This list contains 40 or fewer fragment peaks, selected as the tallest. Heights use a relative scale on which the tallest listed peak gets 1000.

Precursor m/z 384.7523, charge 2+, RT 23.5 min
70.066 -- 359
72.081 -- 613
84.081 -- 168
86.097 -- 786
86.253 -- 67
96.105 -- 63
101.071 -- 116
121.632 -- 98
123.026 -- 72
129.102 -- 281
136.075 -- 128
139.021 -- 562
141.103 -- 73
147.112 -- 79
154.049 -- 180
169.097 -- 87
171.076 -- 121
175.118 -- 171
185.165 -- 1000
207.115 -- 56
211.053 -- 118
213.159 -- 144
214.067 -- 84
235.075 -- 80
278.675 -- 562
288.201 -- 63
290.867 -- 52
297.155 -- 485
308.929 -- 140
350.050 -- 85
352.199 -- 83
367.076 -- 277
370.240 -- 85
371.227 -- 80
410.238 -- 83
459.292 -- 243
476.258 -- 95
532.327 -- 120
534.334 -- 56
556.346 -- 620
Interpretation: VLPAQLK
ID confidence: 0.70
Lower-ranked matches: something unlisted, probability 0.30
Observed mass: 767.490 Da
Fragment matches: a2 at 185.165; imm(L/I) at 86.097; y5 at 556.346; imm(V) at 72.081; y5^2 at 278.675; internal PAQ at 297.155; imm(P) at 70.066; y1-18 at 129.102; y4 at 459.292; imm(K-17) at 84.081; b2 at 213.159; imm(Q) at 101.071; internal PA at 169.097; internal LPAQ at 410.238; y3-17 at 371.227; y1 at 147.112; internal PA-28 at 141.103

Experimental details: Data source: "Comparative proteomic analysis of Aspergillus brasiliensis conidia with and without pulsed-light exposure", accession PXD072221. Taxon: Aspergillus brasiliensis CBS 101740. Experimental condition: strain: CBS 101740; material: conidia; treatment: untreated control; dose: 0 J/cm2. The digestion used trypsin. MS/MS acquired on Q Exactive HF.